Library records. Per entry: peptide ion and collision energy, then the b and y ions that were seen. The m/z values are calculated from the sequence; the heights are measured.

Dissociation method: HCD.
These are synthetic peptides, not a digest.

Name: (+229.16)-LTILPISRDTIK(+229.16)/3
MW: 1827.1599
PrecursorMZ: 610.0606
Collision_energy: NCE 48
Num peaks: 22
343.25 56 b1
376.28 70 y1
431.27 2 y5^2+
444.30 100 b2
474.79 2 y6^2+
489.36 19 y2
557.39 85 b3
562.37 2 b8^2+
579.86 7 y8^2+
590.41 24 y3
619.89 3 b9^2+
636.40 2 y9^2+
670.47 56 b4
692.94 1 y10^2+
705.43 13 y4
743.46 4 y11^2+
767.52 1 b5
880.61 1 b6
948.57 1 y6
967.64 1 b7
1158.70 8 y8
1271.79 2 y9

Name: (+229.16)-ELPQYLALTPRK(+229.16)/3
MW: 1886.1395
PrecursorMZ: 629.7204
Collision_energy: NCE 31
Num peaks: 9
359.21 45 b1
376.28 9 y1
472.30 45 b2
697.41 27 b4
708.43 100 y10^2+
764.97 36 y11^2+
860.47 27 b5
914.60 9 y6
1044.59 18 b7

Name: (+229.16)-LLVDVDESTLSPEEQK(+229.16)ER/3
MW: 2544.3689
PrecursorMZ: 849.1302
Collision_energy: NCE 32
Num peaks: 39
175.12 46 y1
304.16 5 y2
331.21 6 y3^2+
343.25 72 b1
395.24 28 y4^2+
456.34 54 b2
459.76 29 y5^2+
555.41 40 b3
572.81 73 y7^2+
616.33 52 y8^2+
661.42 5 y3
670.43 90 b4
672.87 20 y9^2+
723.39 17 y10^2+
766.91 43 y11^2+
769.50 39 b5
789.48 9 y4
831.43 100 y12^2+
884.53 89 b6
888.94 20 y13^2+
918.52 10 y5
938.48 79 y14^2+
995.99 43 y15^2+
1013.57 33 b7
1045.53 44 y16^2+
1047.56 7 y6
1100.60 16 b8
1102.07 57 y17^2+
1121.61 15 b16^2+
1144.62 88 y7
1186.14 35 b17^2+
1201.65 20 b9
1231.65 51 y8
1314.74 10 b10
1344.73 12 y9
1401.77 12 b11
1445.78 7 y10
1532.81 5 y11
1627.86 4 b13

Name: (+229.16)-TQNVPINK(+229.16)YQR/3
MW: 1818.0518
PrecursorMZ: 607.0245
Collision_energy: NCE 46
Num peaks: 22
175.12 37 y1
303.18 6 y2
331.22 25 b1
412.25 1 y4^2+
459.28 49 b2
466.24 7 y3
469.27 1 y5^2+
573.32 100 b3
623.88 2 y8^2+
672.39 34 b4
677.42 2 b8^2+
744.93 3 y10^2+
769.44 2 b5
822.98 2 b10^2+
823.50 5 y4
882.52 3 b6
937.54 6 y5
996.57 3 b7
1050.63 4 y6
1147.68 40 y7
1246.75 3 y8
1360.79 4 y9

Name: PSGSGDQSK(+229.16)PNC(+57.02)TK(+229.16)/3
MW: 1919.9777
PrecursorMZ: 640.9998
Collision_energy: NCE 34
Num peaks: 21
185.09 24 b2
242.11 8 b3
329.15 11 b4
376.28 13 y1
424.73 30 y5^2+
477.32 17 y2
501.19 19 b6
537.27 49 b9^2+
603.36 24 y6^2+
637.35 13 y3
642.82 5 b11^2+
646.87 33 y7^2+
710.90 25 y8^2+
751.40 8 y4
768.42 7 y9^2+
796.93 21 y10^2+
840.44 15 y11^2+
848.45 100 y5
868.95 40 y12^2+
912.47 43 y13^2+
1073.54 6 b9

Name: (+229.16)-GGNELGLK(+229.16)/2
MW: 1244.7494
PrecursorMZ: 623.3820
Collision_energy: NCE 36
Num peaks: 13
287.19 23 b1
344.21 6 b2
376.28 100 y1
458.26 27 b3
489.36 21 y2
546.38 75 y3
587.30 90 b4
659.47 53 y4
700.38 43 b5
757.40 62 b6
788.51 7 y5
870.49 42 b7
959.57 22 y7